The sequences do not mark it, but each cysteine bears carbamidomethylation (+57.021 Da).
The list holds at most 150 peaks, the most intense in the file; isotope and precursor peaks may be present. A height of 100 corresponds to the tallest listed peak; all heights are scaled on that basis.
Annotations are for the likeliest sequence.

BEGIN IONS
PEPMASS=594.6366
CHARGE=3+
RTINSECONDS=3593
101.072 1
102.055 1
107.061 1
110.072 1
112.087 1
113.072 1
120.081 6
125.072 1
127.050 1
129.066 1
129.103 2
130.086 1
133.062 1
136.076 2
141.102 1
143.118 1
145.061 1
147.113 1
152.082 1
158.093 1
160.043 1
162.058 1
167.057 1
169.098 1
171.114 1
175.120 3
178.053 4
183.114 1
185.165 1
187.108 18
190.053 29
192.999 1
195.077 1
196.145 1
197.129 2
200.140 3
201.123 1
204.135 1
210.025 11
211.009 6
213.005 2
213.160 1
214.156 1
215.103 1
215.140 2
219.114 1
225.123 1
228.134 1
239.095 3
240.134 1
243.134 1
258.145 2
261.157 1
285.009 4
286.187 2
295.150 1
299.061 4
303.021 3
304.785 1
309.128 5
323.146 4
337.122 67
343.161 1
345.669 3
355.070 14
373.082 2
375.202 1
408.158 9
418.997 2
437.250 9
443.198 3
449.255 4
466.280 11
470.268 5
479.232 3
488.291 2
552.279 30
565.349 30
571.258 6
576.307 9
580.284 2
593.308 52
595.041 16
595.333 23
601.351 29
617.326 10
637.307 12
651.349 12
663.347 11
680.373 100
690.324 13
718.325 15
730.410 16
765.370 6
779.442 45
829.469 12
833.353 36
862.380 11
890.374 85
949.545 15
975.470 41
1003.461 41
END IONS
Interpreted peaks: 147.113 -> y1 +K, 466.280 -> y3 +YR, 565.349 -> y4 +V, 680.373 -> y5 +D, 779.442 -> y6 +V, 949.545 -> y8 +GL, 443.198 -> b5, 571.258 -> b6 +Q, 718.325 -> b7 +F, 833.353 -> b8 +N[+0.9840], 890.374 -> b9 +G, 1003.461 -> b10 +L, 129.103 -> y1-H2O, 130.086 -> y1-NH3, 286.187 -> y2-NH3, 449.255 -> y3-NH3, 663.347 -> y5-NH3, 862.380 -> a9, 975.470 -> a10, 143.118 -> GL-CO internal, 171.114 -> GL internal, 185.165 -> LV-CO internal, 187.108 -> VD-CO internal, 213.160 -> LV internal, 215.103 -> VD internal, 101.072 -> Imm-Q, 112.087 -> Imm-R-NH3, 120.081 -> Imm-F, 136.076 -> Imm-Y
Best candidate: GGGDRQFN[+0.9840]GLVDVYRK (confidence 99%)
Modifications: deamidation on N8
Formula: C77H120N24O25
Monoisotopic mass: 1780.8856 Da
Mass error: +1.3 ppm
Intensity explained: 51%
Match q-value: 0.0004
From protein: ADP,ATP carrier protein (ABT, P27080)
Position in protein: 150-165
Protein's organism: Chlamydomonas reinhardtii
Precursor neutral mass: 1780.888 Da
Stretches of unproven order: G1-R5, Y14-R15

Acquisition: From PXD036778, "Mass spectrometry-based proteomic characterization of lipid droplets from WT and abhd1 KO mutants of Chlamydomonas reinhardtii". The biological material was derived from Chlamydomonas reinhardtii. Lipid droplets were isolated from nitrogen-starved Chlamydomonas reinhardtii wild type and two abhd1 insertional knockout mutants. Label-free proteomics compares the LD protein composition between the mutants and wild type, with three replicates each. Experimental condition: material: isolated lipid droplets; treatment: nitrogen starvation; genotype: abhd1-1 knockout. Digest: trypsin. The peptides were measured on Q Exactive HF.